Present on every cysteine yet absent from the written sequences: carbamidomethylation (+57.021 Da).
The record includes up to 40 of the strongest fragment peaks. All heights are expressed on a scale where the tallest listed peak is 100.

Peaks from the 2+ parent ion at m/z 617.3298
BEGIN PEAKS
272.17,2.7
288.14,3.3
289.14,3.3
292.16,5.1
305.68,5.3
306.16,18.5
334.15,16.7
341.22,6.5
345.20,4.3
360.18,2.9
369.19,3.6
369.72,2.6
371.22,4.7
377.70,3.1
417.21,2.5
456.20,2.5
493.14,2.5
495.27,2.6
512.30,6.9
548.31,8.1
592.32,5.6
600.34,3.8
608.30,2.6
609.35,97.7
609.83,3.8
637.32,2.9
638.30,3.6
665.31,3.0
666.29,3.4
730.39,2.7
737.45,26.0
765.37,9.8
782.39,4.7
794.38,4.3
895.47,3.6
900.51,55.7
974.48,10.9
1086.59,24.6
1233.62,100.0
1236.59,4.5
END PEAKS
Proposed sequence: FWYKPHLSR, probability 99%
Mods: none; Elemental formula: C61H84N16O12; Calculated mass: 1232.6455 Da; Mass error: -0.3 ppm; Matched intensity: 53%; Source protein: Tensin-2 (TNS2, Q63HR2); Location: 1139-1147; Species: Homo sapiens; Measured neutral mass: 1232.645 Da
Fragment ions:
306.16 a2+
334.15 b2+
495.27 y4-NH3+
512.30 y4+
592.32 y5-NH3+
609.35 y5+
737.45 y6+
900.51 y7+
1086.59 y8+

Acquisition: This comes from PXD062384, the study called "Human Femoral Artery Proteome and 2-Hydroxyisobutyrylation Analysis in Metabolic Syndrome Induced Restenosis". The sample material stems from Homo sapiens. The peptides come from proteins digested with trypsin. The spectra were recorded on timsTOF Pro. Fragment m/z values are singly charged equivalents where a charge could be assigned, and as recorded otherwise.